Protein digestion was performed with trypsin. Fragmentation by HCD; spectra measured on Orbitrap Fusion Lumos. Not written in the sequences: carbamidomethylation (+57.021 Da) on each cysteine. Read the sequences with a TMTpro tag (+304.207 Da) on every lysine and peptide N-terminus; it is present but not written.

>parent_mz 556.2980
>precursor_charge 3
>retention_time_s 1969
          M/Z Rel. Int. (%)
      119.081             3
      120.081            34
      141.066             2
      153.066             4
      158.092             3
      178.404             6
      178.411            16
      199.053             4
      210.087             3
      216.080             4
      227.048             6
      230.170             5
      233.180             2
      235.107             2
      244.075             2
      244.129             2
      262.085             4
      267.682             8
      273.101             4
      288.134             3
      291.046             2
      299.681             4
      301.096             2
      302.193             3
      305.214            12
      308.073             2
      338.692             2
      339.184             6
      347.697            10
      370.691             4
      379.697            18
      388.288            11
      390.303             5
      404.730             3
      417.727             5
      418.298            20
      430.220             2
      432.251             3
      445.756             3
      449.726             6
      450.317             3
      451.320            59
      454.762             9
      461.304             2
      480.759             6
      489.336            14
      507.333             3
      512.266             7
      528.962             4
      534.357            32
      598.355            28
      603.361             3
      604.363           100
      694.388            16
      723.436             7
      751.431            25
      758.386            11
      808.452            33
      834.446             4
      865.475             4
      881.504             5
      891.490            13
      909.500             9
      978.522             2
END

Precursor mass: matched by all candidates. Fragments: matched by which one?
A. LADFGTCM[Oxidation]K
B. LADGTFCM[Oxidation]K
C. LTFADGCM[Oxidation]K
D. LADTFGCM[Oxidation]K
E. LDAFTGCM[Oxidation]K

LADFGTCM[Oxidation]K, choice A.

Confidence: 99%
Peak identities: 120.081 [immonium F], 244.075 [TC-H2O internal], 262.085 [TC internal], 267.682 [y2-CH4SO^2], 299.681 [y2^2], 305.214 [tag ion], 308.073 [CM[Oxidation] internal], 347.697 [y3-CH4SO^2], 379.697 [y3^2], 390.303 [a1], 418.298 [b1], 430.220 [y4^2], 449.726 [y5-H2O^2], 451.320 [y1], 489.336 [b2], 534.357 [y2-CH4SO], 598.355 [y2], 604.363 [b3], 694.388 [y3-CH4SO], 723.436 [a4], 751.431 [b4], 758.386 [y3], 808.452 [b5], 881.504 [a6], 891.490 [b6-H2O], 909.500 [b6]